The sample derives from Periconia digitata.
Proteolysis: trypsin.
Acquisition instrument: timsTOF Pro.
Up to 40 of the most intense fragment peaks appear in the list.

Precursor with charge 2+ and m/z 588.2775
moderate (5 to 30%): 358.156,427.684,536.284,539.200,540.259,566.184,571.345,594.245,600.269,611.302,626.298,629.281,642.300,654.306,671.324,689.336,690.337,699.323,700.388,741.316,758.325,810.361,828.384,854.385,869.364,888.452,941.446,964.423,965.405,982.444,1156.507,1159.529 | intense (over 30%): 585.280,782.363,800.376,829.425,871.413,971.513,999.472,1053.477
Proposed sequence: IEDLNSQAQAS
Reliability: 98%
Error: -5.2 ppm
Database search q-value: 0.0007
Observed mass: 1174.540 Da
Order not shown by the fragments: I1-D3, L4-N5, S6-Q7, A10-S11
Fragment ions: b3 = 358.156, b5 = 585.280, b6-H2O = 654.306, b7-H2O = 782.363, b7 = 800.376, b8-NH3 = 854.385, b8 = 871.413, b9-NH3 = 982.444, b9 = 999.472, b10-NH3 = 1053.477